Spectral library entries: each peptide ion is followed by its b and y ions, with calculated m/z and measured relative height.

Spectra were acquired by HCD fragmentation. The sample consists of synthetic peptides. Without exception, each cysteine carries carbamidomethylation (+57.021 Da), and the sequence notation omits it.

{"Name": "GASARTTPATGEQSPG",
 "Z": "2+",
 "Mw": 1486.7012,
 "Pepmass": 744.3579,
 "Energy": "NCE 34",
 "msms": [[129.066,20,"b2"],[173.092,1000,"y2"],[216.098,60,"b3"],[260.124,220,"y3"],[443.236,30,"b5"],[457.738,20,"b10++"],[486.249,40,"b11++"],[544.284,20,"b6"],[550.770,30,"b12++"],[601.294,50,"y12++"],[614.799,10,"b13++"],[645.331,200,"b7"],[658.315,40,"b14++"],[813.421,170,"b9"],[843.384,30,"y9"],[914.469,130,"b10"],[971.490,100,"b11"],[1100.533,270,"b12"],[1201.581,50,"y12"],[1228.592,140,"b13"],[1315.624,260,"b14"]]}

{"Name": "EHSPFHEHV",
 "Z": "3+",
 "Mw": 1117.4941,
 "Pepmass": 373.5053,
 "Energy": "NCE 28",
 "msms": [[118.086,493,"y1"],[255.145,613,"y2"],[261.127,253,"y4++"],[267.109,1000,"b2"],[334.661,133,"y5++"],[354.141,107,"b3"],[368.164,360,"b6++"],[383.188,600,"y6++"],[384.188,347,"y3"],[426.704,440,"y7++"],[451.194,53,"b4"],[495.233,53,"y8++"],[501.215,80,"b8++"],[521.247,507,"y4"],[598.262,213,"b5"],[668.315,307,"y5"],[735.321,280,"b6"],[765.368,120,"y6"],[864.363,67,"b7"]]}

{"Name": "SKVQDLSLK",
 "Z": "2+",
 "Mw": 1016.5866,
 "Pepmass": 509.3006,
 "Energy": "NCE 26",
 "msms": [[147.113,120,"y1"],[216.134,450,"b2"],[260.197,40,"y2"],[315.203,180,"b3"],[347.229,70,"y3"],[401.737,10,"y7++"],[443.261,20,"b4"],[460.313,190,"y4"],[465.785,140,"y8++"],[558.288,120,"b5"],[575.340,130,"y5"],[671.372,30,"b6"],[703.398,410,"y6"],[758.404,40,"b7"],[802.467,1000,"y7"],[871.488,60,"b8"]]}

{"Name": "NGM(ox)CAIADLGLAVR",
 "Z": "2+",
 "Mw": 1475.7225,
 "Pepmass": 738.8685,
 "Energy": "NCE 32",
 "msms": [[172.072,60,"b2"],[175.119,170,"y1"],[274.187,70,"y2"],[319.107,290,"b3"],[345.224,130,"y3"],[458.309,80,"y4"],[479.138,30,"b4"],[515.330,160,"y5"],[550.175,70,"b5"],[628.414,480,"y6"],[663.259,30,"b6"],[743.441,300,"y7"],[814.478,1000,"y8"],[927.562,600,"y9"],[998.599,410,"y10"],[1158.630,410,"y11"]]}

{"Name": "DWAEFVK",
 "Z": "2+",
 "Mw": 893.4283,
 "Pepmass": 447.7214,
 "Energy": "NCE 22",
 "msms": [[147.113,50,"y1"],[246.181,20,"y2"],[302.114,320,"b2"],[373.151,30,"b3"],[390.208,50,"y6++"],[393.250,40,"y3"],[522.292,120,"y4"],[593.329,1000,"y5"]]}

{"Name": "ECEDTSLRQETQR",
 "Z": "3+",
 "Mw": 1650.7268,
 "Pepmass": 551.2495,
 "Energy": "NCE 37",
 "msms": [[175.119,270,"y1"],[290.081,30,"b2"],[303.178,60,"y2"],[404.225,150,"y3"],[409.217,100,"y6++"],[465.759,130,"y7++"],[509.275,330,"y8++"],[533.268,60,"y4"],[559.799,1000,"y9++"],[617.313,820,"y10++"],[661.326,180,"y5"],[681.834,980,"y11++"],[761.849,140,"y12++"]]}

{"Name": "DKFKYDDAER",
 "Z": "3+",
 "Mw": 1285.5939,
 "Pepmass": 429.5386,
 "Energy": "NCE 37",
 "msms": [[175.119,400,"y1"],[244.129,90,"b2"],[304.162,190,"y2"],[375.199,610,"y3"],[391.198,100,"b3"],[448.709,120,"y7++"],[490.226,580,"y4"],[522.243,40,"y8++"],[605.253,450,"y5"],[768.316,1000,"y6"],[896.411,80,"y7"]]}